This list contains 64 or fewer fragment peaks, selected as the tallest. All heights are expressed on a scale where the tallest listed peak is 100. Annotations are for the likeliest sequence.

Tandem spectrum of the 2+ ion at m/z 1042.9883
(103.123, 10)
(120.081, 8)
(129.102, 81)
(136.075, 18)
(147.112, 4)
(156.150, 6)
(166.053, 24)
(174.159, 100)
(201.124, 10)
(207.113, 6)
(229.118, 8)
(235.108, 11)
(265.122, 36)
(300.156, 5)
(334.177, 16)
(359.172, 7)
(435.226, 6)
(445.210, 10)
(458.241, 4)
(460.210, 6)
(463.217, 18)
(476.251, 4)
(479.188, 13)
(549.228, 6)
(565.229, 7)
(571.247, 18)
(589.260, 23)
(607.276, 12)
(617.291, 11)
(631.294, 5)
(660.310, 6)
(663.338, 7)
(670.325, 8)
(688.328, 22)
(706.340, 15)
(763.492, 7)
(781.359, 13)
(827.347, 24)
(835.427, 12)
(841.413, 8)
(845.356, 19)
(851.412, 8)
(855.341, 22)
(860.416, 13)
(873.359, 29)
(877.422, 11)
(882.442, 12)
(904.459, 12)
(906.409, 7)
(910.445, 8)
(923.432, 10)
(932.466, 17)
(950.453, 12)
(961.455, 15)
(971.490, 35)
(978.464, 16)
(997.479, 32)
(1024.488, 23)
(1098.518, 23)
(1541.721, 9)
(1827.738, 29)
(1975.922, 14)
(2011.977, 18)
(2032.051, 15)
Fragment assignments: 265.12 -> y2; 166.05 -> y1; 463.22 -> b4; 334.18 -> b3; 235.11 -> b2; 445.21 -> b4-H2O; 201.12 -> y2-CH4SO; 120.08 -> immonium F; 663.34 -> b6; 435.23 -> y4; 207.11 -> a2
Match: SFVEVTEEGTEAAAATGAVVM[Oxidation] (0.90)
Mods: oxidation on M21
Share of listed intensity explained: 15%
Bond coverage: 7 of 20
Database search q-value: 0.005
Stretches of unproven order: S1-F2, V5-T6, E7-G17, A18-V19

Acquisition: Cleaved with trypsin.